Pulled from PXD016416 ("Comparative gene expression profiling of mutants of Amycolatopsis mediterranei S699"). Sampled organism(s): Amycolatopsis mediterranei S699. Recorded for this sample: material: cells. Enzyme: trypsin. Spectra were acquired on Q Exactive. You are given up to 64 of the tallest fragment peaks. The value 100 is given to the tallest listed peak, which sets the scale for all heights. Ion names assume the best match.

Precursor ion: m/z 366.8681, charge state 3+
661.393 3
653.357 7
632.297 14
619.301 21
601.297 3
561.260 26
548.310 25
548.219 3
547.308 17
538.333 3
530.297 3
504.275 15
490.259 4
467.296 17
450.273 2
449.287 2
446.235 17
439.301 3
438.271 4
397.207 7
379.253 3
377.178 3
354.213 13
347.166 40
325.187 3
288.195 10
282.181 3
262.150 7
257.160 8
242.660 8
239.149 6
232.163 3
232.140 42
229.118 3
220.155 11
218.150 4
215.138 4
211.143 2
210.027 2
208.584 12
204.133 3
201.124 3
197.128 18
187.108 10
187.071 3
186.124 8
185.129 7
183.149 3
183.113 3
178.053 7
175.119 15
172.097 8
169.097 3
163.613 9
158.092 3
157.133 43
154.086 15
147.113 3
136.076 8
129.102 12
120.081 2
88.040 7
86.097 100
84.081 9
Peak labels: y1 (175.12), y2 (232.14), y3 (347.17), y4 (446.24), y5 (561.26), y6 (632.30), b2 (186.12), b3 (257.16), b4 (354.21), b5 (467.30), b6 (538.33), b7 (653.36), y1-NH3 (158.09), b2-NH3 (169.10), b3-H2O (239.15), b5-H2O (449.29), b5-NH3 (450.27), a5 (439.30), internal IA-CO (157.13), internal PI-CO (183.15), internal IA (185.13), internal AD (187.07), internal PI (211.14), internal API (282.18), internal PIAD (397.21), imm(K-NH3) (84.08), imm(L/I) (86.10), imm(D) (88.04)
Likeliest peptide: GKAPIADVDGR
Confidence: 0.99
Mass error: -0.4 ppm
Backbone bonds with an ion: 9 of 10
From protein: DNA-directed RNA polymerase subunit beta' (rpoC, A0A9R0U633)
Protein positions: 1032-1042
Protein's organism: Amycolatopsis mediterranei